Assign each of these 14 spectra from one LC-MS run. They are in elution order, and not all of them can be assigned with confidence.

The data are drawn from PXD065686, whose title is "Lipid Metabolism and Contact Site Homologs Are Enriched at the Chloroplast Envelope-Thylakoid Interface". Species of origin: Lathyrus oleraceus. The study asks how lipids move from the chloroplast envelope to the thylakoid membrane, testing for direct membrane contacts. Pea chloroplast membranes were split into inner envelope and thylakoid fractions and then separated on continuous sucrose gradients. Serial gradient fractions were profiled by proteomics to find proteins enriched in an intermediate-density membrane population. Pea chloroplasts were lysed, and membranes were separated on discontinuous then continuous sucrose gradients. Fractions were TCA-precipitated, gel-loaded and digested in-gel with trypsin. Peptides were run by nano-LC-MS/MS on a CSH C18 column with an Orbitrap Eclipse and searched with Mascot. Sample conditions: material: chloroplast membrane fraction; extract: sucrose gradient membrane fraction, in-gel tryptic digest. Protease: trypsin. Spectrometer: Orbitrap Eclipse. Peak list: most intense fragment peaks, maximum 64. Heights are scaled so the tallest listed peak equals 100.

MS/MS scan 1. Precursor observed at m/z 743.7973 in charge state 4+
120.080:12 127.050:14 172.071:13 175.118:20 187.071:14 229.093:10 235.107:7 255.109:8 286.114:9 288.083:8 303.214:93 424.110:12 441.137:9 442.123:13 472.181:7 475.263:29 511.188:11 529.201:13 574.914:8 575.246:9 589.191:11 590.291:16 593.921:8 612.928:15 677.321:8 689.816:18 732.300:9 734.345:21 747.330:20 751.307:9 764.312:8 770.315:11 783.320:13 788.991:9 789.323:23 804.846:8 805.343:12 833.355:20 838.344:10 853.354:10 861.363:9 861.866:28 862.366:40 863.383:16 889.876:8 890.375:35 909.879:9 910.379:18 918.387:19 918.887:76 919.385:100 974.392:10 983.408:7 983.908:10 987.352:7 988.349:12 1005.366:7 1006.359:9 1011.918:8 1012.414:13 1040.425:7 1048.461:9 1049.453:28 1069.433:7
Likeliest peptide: GNGDDFGGGGGGGEGGGGDDSNKGEEGSN[Deamidated]GDKR as its M+2 isotope
Confidence: good
Close rivals: none
Protein: Protein FATTY ACID EXPORT 2, chloroplastic (KIW84_040727, A0A9D5AQ56)
Location: 82-114
Order not shown by the fragments: G1-N2, D4-F6, S21-K23, G24-E25, G30-D31
Ions assigned: [(175.118, "y1"), (303.214, "y2"), (475.263, "y4"), (590.291, "y5"), (677.321, "y6"), (734.345, "y7"), (863.383, "y8"), (1049.453, "y10"), (689.816, "y13++"), (747.330, "y14++"), (804.846, "y15++"), (833.355, "y16++"), (861.866, "y17++"), (574.914, "y17+++"), (890.375, "y18++"), (593.921, "y18+++"), (918.887, "y19++"), (612.928, "y19+++"), (983.408, "y20++"), (1011.918, "y21++"), (1040.425, "y22++"), (788.991, "y27+++"), (172.071, "b2"), (229.093, "b3"), (1005.366, "b13"), (853.354, "y17-NH3++"), (909.879, "y19-H2O++"), (910.379, "y19-NH3++"), (974.392, "y20-H2O++"), (441.137, "b5-H2O"), (442.123, "b5-NH3"), (589.191, "b6-NH3"), (987.352, "b13-H2O"), (988.349, "b13-NH3"), (187.071, "int. GE"), (288.083, "int. GDD"), (120.080, "F immonium"), (575.246, "y17+++ isotope"), (789.323, "y27+++ isotope"), (805.343, "y15++ isotope"), (862.366, "y17++ isotope"), (919.385, "y19++ isotope"), (983.908, "y20++ isotope"), (1012.414, "y21++ isotope")]

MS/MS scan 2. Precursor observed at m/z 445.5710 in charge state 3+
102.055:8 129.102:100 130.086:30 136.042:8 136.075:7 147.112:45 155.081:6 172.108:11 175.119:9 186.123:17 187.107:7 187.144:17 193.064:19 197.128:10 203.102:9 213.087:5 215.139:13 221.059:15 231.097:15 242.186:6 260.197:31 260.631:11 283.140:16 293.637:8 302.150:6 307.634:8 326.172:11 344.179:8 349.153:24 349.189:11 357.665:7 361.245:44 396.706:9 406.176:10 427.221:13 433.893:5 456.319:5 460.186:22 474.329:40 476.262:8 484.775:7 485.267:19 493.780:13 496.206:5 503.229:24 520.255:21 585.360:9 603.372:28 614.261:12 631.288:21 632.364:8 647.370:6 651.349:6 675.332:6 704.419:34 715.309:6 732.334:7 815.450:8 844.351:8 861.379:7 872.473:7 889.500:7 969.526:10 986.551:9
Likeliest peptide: M[Dioxidation]GKPGQTEITLK
Confidence: good
Close rivals: none
Order not shown by the fragments: M1-G2
Ions assigned: [(147.112, "y1"), (260.197, "y2"), (361.245, "y3"), (474.329, "y4"), (603.372, "y5"), (704.419, "y6"), (889.500, "y8"), (986.551, "y9"), (493.780, "y9++"), (221.059, "b2"), (349.153, "b3"), (503.229, "b5"), (631.288, "b6"), (732.334, "b7"), (861.379, "b8"), (129.102, "y1-H2O"), (130.086, "y1-NH3"), (242.186, "y2-H2O"), (456.319, "y4-H2O"), (585.360, "y5-H2O"), (815.450, "y7-NH3"), (872.473, "y8-NH3"), (969.526, "y9-NH3"), (484.775, "y9-H2O++"), (485.267, "y9-NH3++"), (614.261, "b6-NH3"), (307.634, "b6-NH3++"), (715.309, "b7-NH3"), (357.665, "b7-H2O++"), (844.351, "b8-NH3"), (136.042, "a1"), (193.064, "a2"), (155.081, "int. PG"), (186.123, "int. GK"), (187.144, "int. IT-CO"), (197.128, "int. IT-H2O"), (203.102, "int. TE-CO"), (213.087, "int. TE-H2O"), (215.139, "int. IT"), (231.097, "int. TE"), (283.140, "int. PGQ"), (326.172, "int. TEI-H2O"), (344.179, "int. TEI"), (102.055, "E immonium")]

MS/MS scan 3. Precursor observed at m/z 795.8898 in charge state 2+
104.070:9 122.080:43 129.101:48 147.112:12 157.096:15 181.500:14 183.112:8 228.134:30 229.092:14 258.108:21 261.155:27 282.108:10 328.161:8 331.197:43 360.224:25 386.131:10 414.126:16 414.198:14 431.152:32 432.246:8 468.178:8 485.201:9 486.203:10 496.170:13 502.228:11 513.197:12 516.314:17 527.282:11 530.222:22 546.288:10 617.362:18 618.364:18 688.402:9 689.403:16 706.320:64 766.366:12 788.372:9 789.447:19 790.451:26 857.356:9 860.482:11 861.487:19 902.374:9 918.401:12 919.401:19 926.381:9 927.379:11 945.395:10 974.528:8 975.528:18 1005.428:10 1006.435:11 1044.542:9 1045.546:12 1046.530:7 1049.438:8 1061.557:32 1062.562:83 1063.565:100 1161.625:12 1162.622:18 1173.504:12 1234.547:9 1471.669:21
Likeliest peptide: SN[Deamidated]NNVSNATATGVVNK
Confidence: fair
Close rivals: SNN[Deamidated]NVSNATATGVVNK - speculative; SNNN[Deamidated]VSNATATGVVNK - speculative
Ions assigned (first sequence): [(147.112, "y1"), (261.155, "y2"), (360.224, "y3"), (516.314, "y5"), (617.362, "y6"), (688.402, "y7"), (789.447, "y8"), (860.482, "y9"), (974.528, "y10"), (1061.557, "y11"), (431.152, "b4"), (530.222, "b5"), (129.101, "y1-H2O"), (414.126, "b4-NH3"), (513.197, "b5-NH3"), (502.228, "a5"), (328.161, "int. NNV")]

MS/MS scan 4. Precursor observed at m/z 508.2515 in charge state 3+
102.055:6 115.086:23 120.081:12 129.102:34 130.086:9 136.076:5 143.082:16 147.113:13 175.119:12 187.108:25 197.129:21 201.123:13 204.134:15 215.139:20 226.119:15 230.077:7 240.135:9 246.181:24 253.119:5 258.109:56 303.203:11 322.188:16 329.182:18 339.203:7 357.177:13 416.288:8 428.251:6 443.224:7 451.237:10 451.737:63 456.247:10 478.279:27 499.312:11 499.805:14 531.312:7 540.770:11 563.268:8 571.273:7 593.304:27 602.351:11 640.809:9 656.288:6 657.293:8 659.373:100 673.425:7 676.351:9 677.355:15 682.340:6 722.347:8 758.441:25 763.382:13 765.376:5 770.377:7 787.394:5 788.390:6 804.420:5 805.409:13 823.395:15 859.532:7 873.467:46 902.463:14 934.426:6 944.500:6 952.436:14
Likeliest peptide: ELAEKETEN[Deamidated]GVFR
Confidence: firm
Close rivals: none
Protein: DUF21 domain-containing protein (KIW84_020221, A0A9D4Y6S5)
Location: 201-213
Order not shown by the fragments: E1-L2, A3-E4, G10-V11
Ions assigned: [(175.119, "y1"), (322.188, "y2"), (478.279, "y4"), (593.304, "y5"), (722.347, "y6"), (823.395, "y7"), (952.436, "y8"), (540.770, "y9++"), (640.809, "y11++"), (934.426, "y8-H2O"), (682.340, "b6-H2O"), (102.055, "a1"), (215.139, "a2"), (120.081, "F immonium")]

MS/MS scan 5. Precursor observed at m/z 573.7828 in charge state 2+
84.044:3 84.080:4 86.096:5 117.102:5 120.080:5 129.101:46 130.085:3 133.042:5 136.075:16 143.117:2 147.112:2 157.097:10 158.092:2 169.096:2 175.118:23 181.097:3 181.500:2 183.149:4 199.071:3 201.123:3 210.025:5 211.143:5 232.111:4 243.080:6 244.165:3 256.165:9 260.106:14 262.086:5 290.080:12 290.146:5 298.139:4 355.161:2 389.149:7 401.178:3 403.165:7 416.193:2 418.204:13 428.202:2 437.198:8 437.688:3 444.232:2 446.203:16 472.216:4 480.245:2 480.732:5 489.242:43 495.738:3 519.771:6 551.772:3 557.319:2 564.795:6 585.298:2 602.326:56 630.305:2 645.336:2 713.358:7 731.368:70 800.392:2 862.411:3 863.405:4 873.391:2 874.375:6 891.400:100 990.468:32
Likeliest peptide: GVVC[Carbamidomethyl]ELAQN[Deamidated]R
Confidence: firm
Close rivals: none
Order not shown by the fragments: G1-V2
Ions assigned: [(175.118, "y1"), (290.146, "y2"), (418.204, "y3"), (489.242, "y4"), (602.326, "y5"), (731.368, "y6"), (891.400, "y7"), (446.203, "y7++"), (990.468, "y8"), (495.738, "y8++"), (157.097, "b2"), (256.165, "b3"), (416.193, "b4"), (158.092, "y1-NH3"), (401.178, "y3-NH3"), (472.216, "y4-NH3"), (585.298, "y5-NH3"), (713.358, "y6-H2O"), (873.391, "y7-H2O"), (874.375, "y7-NH3"), (437.198, "y7-H2O++"), (437.688, "y7-NH3++"), (129.101, "a2"), (232.111, "int. VC[Carbamidomethyl]-CO"), (260.106, "int. VC[Carbamidomethyl]"), (262.086, "int. C[Carbamidomethyl]E-CO"), (290.080, "int. C[Carbamidomethyl]E"), (389.149, "int. VC[Carbamidomethyl]E"), (403.165, "int. C[Carbamidomethyl]EL"), (84.044, "E-H2O immonium"), (86.096, "L/I immonium"), (133.042, "C(cam) immonium")]

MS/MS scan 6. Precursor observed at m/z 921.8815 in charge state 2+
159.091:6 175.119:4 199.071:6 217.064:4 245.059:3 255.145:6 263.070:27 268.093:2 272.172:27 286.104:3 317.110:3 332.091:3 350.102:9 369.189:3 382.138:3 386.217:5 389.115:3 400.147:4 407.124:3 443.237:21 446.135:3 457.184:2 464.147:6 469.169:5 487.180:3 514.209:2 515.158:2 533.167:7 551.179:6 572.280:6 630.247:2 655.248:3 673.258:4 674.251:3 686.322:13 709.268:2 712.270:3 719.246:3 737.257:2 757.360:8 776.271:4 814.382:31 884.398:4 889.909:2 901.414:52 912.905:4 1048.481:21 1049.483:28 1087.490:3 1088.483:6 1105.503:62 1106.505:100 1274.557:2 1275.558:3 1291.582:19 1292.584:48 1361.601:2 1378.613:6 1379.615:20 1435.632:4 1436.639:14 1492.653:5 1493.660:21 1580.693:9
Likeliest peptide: M[Oxidation]DSGGSWGFSGANEGNPR as its M+1 isotope
Confidence: firm
Close rivals: none
Order not shown by the fragments: M1-D2
Ions assigned: [(175.119, "y1"), (272.172, "y2"), (386.217, "y3"), (443.237, "y4"), (572.280, "y5"), (686.322, "y6"), (757.360, "y7"), (814.382, "y8"), (901.414, "y9"), (1048.481, "y10"), (1105.503, "y11"), (1291.582, "y12"), (1378.613, "y13"), (1435.632, "y14"), (1492.653, "y15"), (263.070, "b2"), (350.102, "b3"), (407.124, "b4"), (464.147, "b5"), (551.179, "b6"), (737.257, "b7"), (255.145, "y2-NH3"), (369.189, "y3-NH3"), (1087.490, "y11-H2O"), (1088.483, "y11-NH3"), (1274.557, "y12-NH3"), (199.071, "b2-CH4SO"), (245.059, "b2-H2O"), (286.104, "b3-CH4SO"), (332.091, "b3-H2O"), (389.115, "b4-H2O"), (400.147, "b5-CH4SO"), (446.135, "b5-H2O"), (487.180, "b6-CH4SO"), (533.167, "b6-H2O"), (673.258, "b7-CH4SO"), (719.246, "b7-H2O"), (776.271, "b8-H2O"), (317.110, "int. DSGG"), (159.091, "W immonium"), (1049.483, "y10 isotope"), (1106.505, "y11 isotope"), (1275.558, "y12-NH3 isotope"), (1292.584, "y12 isotope"), (1379.615, "y13 isotope"), (1436.639, "y14 isotope"), (1493.660, "y15 isotope")]

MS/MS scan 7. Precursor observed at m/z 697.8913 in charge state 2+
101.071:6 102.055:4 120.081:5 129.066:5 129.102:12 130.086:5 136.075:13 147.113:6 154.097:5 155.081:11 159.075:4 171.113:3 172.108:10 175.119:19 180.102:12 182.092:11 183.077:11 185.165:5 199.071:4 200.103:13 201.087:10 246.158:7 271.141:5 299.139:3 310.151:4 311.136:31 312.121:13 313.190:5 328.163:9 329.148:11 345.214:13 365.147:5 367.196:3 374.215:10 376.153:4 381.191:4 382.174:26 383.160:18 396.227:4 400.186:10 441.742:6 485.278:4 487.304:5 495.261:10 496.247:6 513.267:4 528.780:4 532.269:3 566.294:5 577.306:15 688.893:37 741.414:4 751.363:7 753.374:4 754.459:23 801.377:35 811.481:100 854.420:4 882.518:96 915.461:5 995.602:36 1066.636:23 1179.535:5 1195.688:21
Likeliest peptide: QAQ[Deamidated]ALAGGPLIQAR
Confidence: firm
Close rivals: none
Order not shown by the fragments: Q1-A2, G8-L10
Ions assigned: [(175.119, "y1"), (246.158, "y2"), (374.215, "y3"), (487.304, "y4"), (754.459, "y7"), (811.481, "y8"), (882.518, "y9"), (995.602, "y10"), (1066.636, "y11"), (1195.688, "y12"), (200.103, "b2"), (329.148, "b3"), (400.186, "b4"), (513.267, "b5"), (182.092, "b2-H2O"), (183.077, "b2-NH3"), (311.136, "b3-H2O"), (312.121, "b3-NH3"), (382.174, "b4-H2O"), (383.160, "b4-NH3"), (495.261, "b5-H2O"), (496.247, "b5-NH3"), (566.294, "b6-H2O"), (101.071, "a1"), (172.108, "a2"), (688.893, "p-H2O++"), (129.066, "int. AG"), (155.081, "int. GP"), (201.087, "int. AQ[Deamidated]"), (313.190, "int. IQA")]

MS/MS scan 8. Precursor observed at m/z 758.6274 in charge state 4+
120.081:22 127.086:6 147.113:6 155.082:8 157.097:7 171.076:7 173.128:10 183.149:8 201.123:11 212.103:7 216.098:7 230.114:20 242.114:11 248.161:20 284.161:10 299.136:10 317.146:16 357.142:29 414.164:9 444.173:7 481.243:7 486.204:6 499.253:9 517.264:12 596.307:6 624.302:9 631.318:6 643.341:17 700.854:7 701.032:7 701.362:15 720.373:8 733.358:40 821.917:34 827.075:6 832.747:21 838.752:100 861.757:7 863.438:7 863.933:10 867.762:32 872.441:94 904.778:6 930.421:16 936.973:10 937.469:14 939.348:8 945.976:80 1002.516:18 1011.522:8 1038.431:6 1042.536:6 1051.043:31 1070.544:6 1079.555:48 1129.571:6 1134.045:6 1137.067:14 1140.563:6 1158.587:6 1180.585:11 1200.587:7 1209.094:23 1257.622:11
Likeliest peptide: LSTQSPGSDGPLFTELDRPNGKPC[Carbamidomethyl]VETK as its M+1 isotope
Confidence: firm
Close rivals: none
Protein: Bifunctional nuclease 1 (KIW84_050521, A0A9D5ACI1)
Location: 256-283
Order not shown by the fragments: L1-S2, T3-Q4, E15-L16, P19-K22, P23-E26
Ions assigned: [(147.113, "y1"), (248.161, "y2"), (733.358, "y6"), (1129.571, "y10"), (643.341, "y11++"), (700.854, "y12++"), (821.917, "y14++"), (872.441, "y15++"), (945.976, "y16++"), (1002.516, "y17++"), (1051.043, "y18++"), (701.032, "y18+++"), (1079.555, "y19++"), (1137.067, "y20++"), (1180.585, "y21++"), (1209.094, "y22++"), (1257.622, "y23++"), (838.752, "y23+++"), (867.762, "y24+++"), (201.123, "b2"), (517.264, "b5"), (930.421, "b10"), (1140.563, "b12"), (863.438, "y15-H2O++"), (863.933, "y15-NH3++"), (936.973, "y16-H2O++"), (937.469, "y16-NH3++"), (1042.536, "y18-NH3++"), (1070.544, "y19-H2O++"), (1200.587, "y22-NH3++"), (284.161, "b3-H2O"), (499.253, "b5-H2O"), (596.307, "b6-H2O"), (173.128, "a2"), (127.086, "int. PG-CO"), (155.082, "int. PG"), (212.103, "int. PN"), (216.098, "int. QS"), (230.114, "int. TQ"), (242.114, "int. SPG"), (299.136, "int. STQ-H2O"), (317.146, "int. STQ"), (357.142, "int. PGSD"), (414.164, "int. PGSDG"), (486.204, "int. PC[Carbamidomethyl]VE"), (120.081, "F immonium"), (701.362, "y18+++ isotope")]

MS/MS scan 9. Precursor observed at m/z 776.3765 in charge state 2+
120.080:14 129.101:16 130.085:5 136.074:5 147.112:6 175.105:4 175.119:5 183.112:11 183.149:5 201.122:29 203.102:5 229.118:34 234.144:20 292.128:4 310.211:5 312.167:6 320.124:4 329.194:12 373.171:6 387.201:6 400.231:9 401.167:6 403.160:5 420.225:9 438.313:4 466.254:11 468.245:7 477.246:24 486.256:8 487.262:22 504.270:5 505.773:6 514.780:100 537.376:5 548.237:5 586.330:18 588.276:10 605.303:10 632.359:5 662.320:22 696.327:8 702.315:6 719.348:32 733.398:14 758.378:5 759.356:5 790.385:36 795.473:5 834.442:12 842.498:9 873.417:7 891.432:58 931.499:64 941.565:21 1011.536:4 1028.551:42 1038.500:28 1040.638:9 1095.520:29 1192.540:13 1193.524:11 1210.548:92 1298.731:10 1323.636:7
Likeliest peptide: LDIN[Deamidated]GFTANQGWSK
Confidence: firm
Close rivals: none
Protein: Rieske domain-containing protein (KIW84_071846, A0A9D4VJC8)
Location: 286-299
Order not shown by the fragments: L1-D2
Ions assigned: [(147.112, "y1"), (234.144, "y2"), (420.225, "y3"), (477.246, "y4"), (605.303, "y5"), (719.348, "y6"), (790.385, "y7"), (891.432, "y8"), (1038.500, "y9"), (1095.520, "y10"), (1210.548, "y11"), (1323.636, "y12"), (662.320, "y12++"), (229.118, "b2"), (129.101, "y1-H2O"), (130.085, "y1-NH3"), (588.276, "y5-NH3"), (702.315, "y6-NH3"), (873.417, "y8-H2O"), (1192.540, "y11-H2O"), (1193.524, "y11-NH3"), (201.122, "a2"), (320.124, "int. N[Deamidated]GF"), (401.167, "int. DIN[Deamidated]G"), (120.080, "F immonium")]

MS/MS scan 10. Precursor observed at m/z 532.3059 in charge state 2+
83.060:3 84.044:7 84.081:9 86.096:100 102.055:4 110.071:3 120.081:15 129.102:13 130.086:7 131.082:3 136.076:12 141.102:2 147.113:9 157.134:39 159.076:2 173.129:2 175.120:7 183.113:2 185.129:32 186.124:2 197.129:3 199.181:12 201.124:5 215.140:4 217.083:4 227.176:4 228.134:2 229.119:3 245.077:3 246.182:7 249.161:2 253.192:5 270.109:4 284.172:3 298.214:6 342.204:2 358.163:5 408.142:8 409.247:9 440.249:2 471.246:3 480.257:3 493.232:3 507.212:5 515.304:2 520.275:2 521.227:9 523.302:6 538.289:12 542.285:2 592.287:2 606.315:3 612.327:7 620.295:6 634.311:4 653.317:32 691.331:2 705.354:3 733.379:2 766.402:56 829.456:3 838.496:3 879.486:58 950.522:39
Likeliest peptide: IAILN[Deamidated]EYVK
Confidence: firm
Close rivals: none
Protein: Protein MITOFERRINLIKE 1 (KIW84_012746, A0A9D5BIA6)
Location: 356-364
Order not shown by the fragments: none
Ions assigned: [(147.113, "y1"), (246.182, "y2"), (409.247, "y3"), (538.289, "y4"), (653.317, "y5"), (766.402, "y6"), (879.486, "y7"), (440.249, "y7++"), (950.522, "y8"), (185.129, "b2"), (298.214, "b3"), (129.102, "y1-H2O"), (130.086, "y1-NH3"), (520.275, "y4-H2O"), (157.134, "a2"), (523.302, "p-H2O++"), (199.181, "int. IL-CO"), (201.124, "int. LN[Deamidated]-CO"), (217.083, "int. N[Deamidated]E-CO"), (227.176, "int. IL"), (229.119, "int. LN[Deamidated]"), (245.077, "int. N[Deamidated]E"), (342.204, "int. ILN[Deamidated]"), (358.163, "int. LN[Deamidated]E"), (408.142, "int. N[Deamidated]EY"), (471.246, "int. ILN[Deamidated]E"), (507.212, "int. N[Deamidated]EYV"), (521.227, "int. LN[Deamidated]EY"), (84.044, "E-H2O immonium"), (84.081, "K-NH3 immonium"), (86.096, "L/I immonium"), (102.055, "E immonium"), (136.076, "Y immonium")]

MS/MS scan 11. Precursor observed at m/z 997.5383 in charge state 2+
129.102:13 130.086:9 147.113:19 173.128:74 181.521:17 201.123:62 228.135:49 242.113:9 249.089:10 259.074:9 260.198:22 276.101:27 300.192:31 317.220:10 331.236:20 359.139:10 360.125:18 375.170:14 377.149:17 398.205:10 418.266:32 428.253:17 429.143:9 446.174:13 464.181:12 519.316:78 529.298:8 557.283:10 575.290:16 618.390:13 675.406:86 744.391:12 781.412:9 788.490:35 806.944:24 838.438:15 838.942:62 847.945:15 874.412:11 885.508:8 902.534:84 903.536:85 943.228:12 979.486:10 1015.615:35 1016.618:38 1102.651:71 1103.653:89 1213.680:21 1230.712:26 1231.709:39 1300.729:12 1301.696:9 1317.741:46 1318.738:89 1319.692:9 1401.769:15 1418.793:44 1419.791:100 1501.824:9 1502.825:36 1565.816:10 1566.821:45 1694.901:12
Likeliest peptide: SLVQM[Oxidation]TSQSINLGVTSAIK as its M+1 isotope
Confidence: firm
Close rivals: none
Protein: Uncharacterized protein (KIW84_034573, A0A9D4Y346)
Location: 56-74
Order not shown by the fragments: S1-L2
Ions assigned: [(147.113, "y1"), (260.198, "y2"), (331.236, "y3"), (418.266, "y4"), (519.316, "y5"), (618.390, "y6"), (675.406, "y7"), (788.490, "y8"), (902.534, "y9"), (1015.615, "y10"), (1102.651, "y11"), (1230.712, "y12"), (1317.741, "y13"), (1418.793, "y14"), (1565.816, "y15"), (201.123, "b2"), (300.192, "b3"), (428.253, "b4"), (575.290, "b5"), (129.102, "y1-H2O"), (130.086, "y1-NH3"), (885.508, "y9-NH3"), (1213.680, "y12-NH3"), (1300.729, "y13-NH3"), (1401.769, "y14-NH3"), (1501.824, "y15-CH4SO"), (838.438, "y16-H2O++"), (838.942, "y16-NH3++"), (557.283, "b5-H2O"), (173.128, "a2"), (228.135, "int. VQ"), (249.089, "int. M[Oxidation]T"), (276.101, "int. QM[Oxidation]"), (359.139, "int. QM[Oxidation]T-H2O"), (375.170, "int. VQM[Oxidation]"), (377.149, "int. QM[Oxidation]T"), (464.181, "int. QM[Oxidation]TS"), (903.536, "y9 isotope"), (1016.618, "y10 isotope"), (1103.653, "y11 isotope"), (1231.709, "y12 isotope"), (1318.738, "y13 isotope"), (1419.791, "y14 isotope"), (1502.825, "y15-CH4SO isotope"), (1566.821, "y15 isotope")]

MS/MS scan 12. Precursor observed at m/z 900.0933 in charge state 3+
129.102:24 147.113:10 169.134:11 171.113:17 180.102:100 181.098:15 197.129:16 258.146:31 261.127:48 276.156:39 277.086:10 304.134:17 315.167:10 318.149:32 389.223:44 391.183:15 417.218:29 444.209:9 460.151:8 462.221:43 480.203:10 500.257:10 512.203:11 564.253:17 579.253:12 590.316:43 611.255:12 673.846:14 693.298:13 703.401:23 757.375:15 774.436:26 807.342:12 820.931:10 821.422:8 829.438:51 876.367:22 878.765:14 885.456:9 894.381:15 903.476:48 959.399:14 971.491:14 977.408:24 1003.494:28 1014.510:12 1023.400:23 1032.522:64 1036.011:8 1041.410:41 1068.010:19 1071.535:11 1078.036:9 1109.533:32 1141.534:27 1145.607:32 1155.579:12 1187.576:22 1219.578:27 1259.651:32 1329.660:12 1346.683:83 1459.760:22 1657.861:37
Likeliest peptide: LMGVM[Dioxidation]EGGSM[Oxidation]PTLSNLEEALKADEK
Confidence: fair
Close rivals: LM[Dioxidation]GVMEGGSM[Oxidation]PTLSNLEEALKADEK - speculative
Protein: signal-recognition-particle GTPase (KIW84_031312, A0A9D4XQV9)
Location: 500-524
Ions assigned (first sequence): [(147.113, "y1"), (276.156, "y2"), (391.183, "y3"), (462.221, "y4"), (590.316, "y5"), (703.401, "y6"), (774.436, "y7"), (903.476, "y8"), (1032.522, "y9"), (1145.607, "y10"), (1259.651, "y11"), (1346.683, "y12"), (673.846, "y12++"), (1459.760, "y13"), (1657.861, "y15"), (829.438, "y15++"), (1003.494, "y19++"), (1068.010, "y20++"), (564.253, "b5"), (693.298, "b6"), (807.342, "b8"), (1041.410, "b10"), (129.102, "y1-H2O"), (258.146, "y2-H2O"), (444.209, "y4-H2O"), (1014.510, "y9-H2O"), (1329.660, "y12-NH3"), (820.931, "y15-NH3++"), (971.491, "y19-CH4SO++"), (1036.011, "y20-CH4SO++"), (876.367, "b9-H2O"), (977.408, "b10-CH4SO"), (1023.400, "b10-H2O"), (878.765, "p-CH4SO+++"), (315.167, "int. LSN")]

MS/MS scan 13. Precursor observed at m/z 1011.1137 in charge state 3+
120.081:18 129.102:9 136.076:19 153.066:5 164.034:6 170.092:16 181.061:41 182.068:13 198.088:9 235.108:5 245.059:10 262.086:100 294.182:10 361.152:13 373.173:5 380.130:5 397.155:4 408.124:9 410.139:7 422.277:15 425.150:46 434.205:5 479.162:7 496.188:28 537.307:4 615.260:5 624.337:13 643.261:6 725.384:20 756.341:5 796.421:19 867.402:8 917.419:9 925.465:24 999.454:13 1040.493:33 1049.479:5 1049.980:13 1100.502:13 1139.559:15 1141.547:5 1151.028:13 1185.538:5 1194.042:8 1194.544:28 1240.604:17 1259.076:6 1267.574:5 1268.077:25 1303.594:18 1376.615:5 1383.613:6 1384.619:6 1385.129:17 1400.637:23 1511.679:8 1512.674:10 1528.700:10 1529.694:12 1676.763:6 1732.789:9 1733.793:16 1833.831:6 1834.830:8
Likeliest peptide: NM[Oxidation]YAFSTTTYTGFQC[Carbamidomethyl]TVDEATSDKFK as its M+2 isotope
Confidence: firm
Close rivals: none
Protein: Multiple organellar RNA editing factor 9 (KIW84_015578, A0A9D5BR69)
Location: 129-154
Order not shown by the fragments: N1-M2, S6-T8, T9-Y10, G12-F13, F25-K26
Ions assigned: [(294.182, "y2"), (422.277, "y3"), (537.307, "y4"), (624.337, "y5"), (725.384, "y6"), (796.421, "y7"), (925.465, "y8"), (1040.493, "y9"), (1139.559, "y10"), (1240.604, "y11"), (1400.637, "y12"), (1528.700, "y13"), (1732.789, "y15"), (1833.831, "y16"), (917.419, "y16++"), (1049.479, "y18++"), (1194.042, "y21++"), (1267.574, "y22++"), (1384.619, "y24++"), (262.086, "b2"), (425.150, "b3"), (496.188, "b4"), (643.261, "b5"), (129.102, "y1-H2O"), (1383.613, "y12-NH3"), (1511.679, "y13-NH3"), (756.341, "y13-NH3++"), (1185.538, "y21-NH3++"), (198.088, "b2-CH4SO"), (245.059, "b2-NH3"), (361.152, "b3-CH4SO"), (408.124, "b3-NH3"), (479.162, "b4-NH3"), (397.155, "a3"), (615.260, "a5"), (235.108, "int. YA"), (434.205, "int. TGFQ"), (120.081, "F immonium"), (136.076, "Y immonium"), (1049.980, "y18++ isotope"), (1194.544, "y21++ isotope"), (1268.077, "y22++ isotope"), (1385.129, "y24++ isotope"), (1512.674, "y13-NH3 isotope"), (1529.694, "y13 isotope"), (1733.793, "y15 isotope"), (1834.830, "y16 isotope")]

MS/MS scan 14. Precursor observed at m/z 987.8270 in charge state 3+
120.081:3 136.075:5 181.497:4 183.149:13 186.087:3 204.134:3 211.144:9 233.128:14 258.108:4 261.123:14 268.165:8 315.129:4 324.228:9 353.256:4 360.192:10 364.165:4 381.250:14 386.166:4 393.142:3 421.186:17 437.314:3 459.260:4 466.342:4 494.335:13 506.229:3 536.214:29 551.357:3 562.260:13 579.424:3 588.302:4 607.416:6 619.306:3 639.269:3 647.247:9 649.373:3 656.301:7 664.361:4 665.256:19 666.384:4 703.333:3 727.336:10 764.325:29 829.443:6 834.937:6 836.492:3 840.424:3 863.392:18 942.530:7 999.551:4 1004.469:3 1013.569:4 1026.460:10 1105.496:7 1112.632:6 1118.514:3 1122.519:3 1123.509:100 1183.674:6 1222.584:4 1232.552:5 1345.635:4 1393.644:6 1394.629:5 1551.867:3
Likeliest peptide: GLPIILNDYIAGQEAGNVPYVVEN[Deamidated]GC[Carbamidomethyl]GK
Confidence: firm
Close rivals: none
Protein: monogalactosyldiacylglycerol synthase (KIW84_060695, A0A9D4W2X5)
Location: 443-470
Order not shown by the fragments: G1-P3, N7-D8, G12-A15, G16-N17, G27-K28
Ions assigned: [(204.134, "y2"), (364.165, "y3"), (421.186, "y4"), (536.214, "y5"), (665.256, "y6"), (764.325, "y7"), (863.392, "y8"), (1026.460, "y9"), (1123.509, "y10"), (562.260, "y10++"), (1222.584, "y11"), (1393.644, "y13"), (268.165, "b3"), (381.250, "b4"), (494.335, "b5"), (607.416, "b6"), (836.492, "b8"), (999.551, "b9"), (1112.632, "b10"), (1183.674, "b11"), (647.247, "y6-H2O"), (1105.496, "y10-H2O"), (353.256, "a4"), (466.342, "a5"), (579.424, "a6"), (183.149, "int. LP-CO"), (186.087, "int. GQ"), (211.144, "int. LP"), (233.128, "int. PY-CO"), (258.108, "int. QE"), (261.123, "int. PY"), (315.129, "int. GQE"), (324.228, "int. LPI"), (360.192, "int. VPY"), (386.166, "int. AGQE"), (393.142, "int. NDY"), (437.314, "int. LPII"), (459.260, "int. VPYV"), (551.357, "int. PIILN"), (588.302, "int. PYVVE"), (666.384, "int. PIILND"), (703.333, "int. PYVVEN[Deamidated]"), (136.075, "Y immonium")]